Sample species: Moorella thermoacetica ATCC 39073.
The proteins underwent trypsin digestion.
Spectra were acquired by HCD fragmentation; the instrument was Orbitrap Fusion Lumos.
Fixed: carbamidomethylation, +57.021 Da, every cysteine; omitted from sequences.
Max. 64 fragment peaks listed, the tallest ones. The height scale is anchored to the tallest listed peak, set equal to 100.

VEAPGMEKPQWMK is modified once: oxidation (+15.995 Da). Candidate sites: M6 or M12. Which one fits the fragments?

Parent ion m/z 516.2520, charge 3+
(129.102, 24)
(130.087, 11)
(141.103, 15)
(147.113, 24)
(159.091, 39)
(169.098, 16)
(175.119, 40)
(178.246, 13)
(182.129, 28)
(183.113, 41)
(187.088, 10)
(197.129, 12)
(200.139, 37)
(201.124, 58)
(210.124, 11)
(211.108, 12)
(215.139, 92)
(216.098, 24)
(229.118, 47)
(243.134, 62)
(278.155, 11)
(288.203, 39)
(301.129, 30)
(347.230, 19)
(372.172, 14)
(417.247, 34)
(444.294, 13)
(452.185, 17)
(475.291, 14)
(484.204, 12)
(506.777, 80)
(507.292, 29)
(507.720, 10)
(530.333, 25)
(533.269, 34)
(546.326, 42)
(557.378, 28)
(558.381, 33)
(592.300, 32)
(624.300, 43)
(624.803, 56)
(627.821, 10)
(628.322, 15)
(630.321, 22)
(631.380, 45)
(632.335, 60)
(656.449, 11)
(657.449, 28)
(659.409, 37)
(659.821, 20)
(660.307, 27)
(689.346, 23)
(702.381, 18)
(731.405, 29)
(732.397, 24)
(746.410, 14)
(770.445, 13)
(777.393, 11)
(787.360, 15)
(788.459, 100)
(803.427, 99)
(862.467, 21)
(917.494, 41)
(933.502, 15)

The site is M6, and the peptide is written VEAPGM[Oxidation]EKPQWMK. There is a fit between y2 at 278.155 and y5 at 689.346 and M6, and none between y2 at 278.155 and y5 at 689.346 and M12.

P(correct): 98%
Fragment matches:
ion	m/z
y1	147.113
y2	278.155
y5	689.346
y10^2	624.300
y11^2	659.821
b2	229.118
y1-H2O	129.102
y1-NH3	130.087
y10-CH4SO^2	592.300
y11-CH4SO^2	627.821
b2-H2O	211.108
a2	201.124
imm. W	159.091
y10^2+i	624.803
y11-CH4SO^2+i	628.322
Likely co-fragmented peptide: LEELAQSIK (2+, m/z 515.79): b2 243.134, y3 347.230, y4 475.291, y5 546.326, y6 659.409, y8 917.494